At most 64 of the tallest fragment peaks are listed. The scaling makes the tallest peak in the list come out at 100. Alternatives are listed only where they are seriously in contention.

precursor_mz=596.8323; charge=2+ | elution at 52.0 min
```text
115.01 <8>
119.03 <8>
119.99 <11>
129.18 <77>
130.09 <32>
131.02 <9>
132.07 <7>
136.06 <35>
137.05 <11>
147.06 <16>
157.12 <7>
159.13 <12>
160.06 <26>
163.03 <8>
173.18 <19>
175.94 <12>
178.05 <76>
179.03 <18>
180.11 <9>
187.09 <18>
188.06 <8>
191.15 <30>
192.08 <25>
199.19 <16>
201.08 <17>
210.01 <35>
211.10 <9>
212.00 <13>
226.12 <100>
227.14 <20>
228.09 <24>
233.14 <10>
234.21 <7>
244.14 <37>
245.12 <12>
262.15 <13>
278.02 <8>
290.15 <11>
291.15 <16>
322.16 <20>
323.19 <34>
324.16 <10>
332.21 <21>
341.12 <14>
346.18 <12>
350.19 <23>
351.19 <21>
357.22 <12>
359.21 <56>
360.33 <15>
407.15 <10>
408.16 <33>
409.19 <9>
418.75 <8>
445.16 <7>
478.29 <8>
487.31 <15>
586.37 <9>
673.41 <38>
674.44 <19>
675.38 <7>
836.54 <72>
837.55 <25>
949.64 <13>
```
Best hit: [Carbamyl]-SLIYSVKPDK (85%)
Modifications: carbamylation on the N-terminus
Monoisotopic mass: 1191.6499 Da
Precursor mass error: +0.1 ppm
Matched intensity: 43%
Bond coverage: 8 of 9
Neutral mass: 1191.650 Da
Marked peaks: 226.12 [b2-H2O]; 129.18 [y1-H2O]; 836.54 [y7]; 359.21 [y3]; 673.41 [y6]; 244.14 [b2]; 136.06 [immonium Y]; 837.55 [y7 13C]; 674.44 [y6 13C]; 147.06 [y1]; 487.31 [y4]; 360.33 [y3 13C]; 341.12 [y3-H2O]; 262.15 [y2]; 949.64 [y8]; 357.22 [b3]; 586.37 [y5]; 418.75 [y7++]

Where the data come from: The digesting enzyme was trypsin. MS/MS fragmentation: HCD. Fragment masses are of low resolution, good to about 0.5 m/z.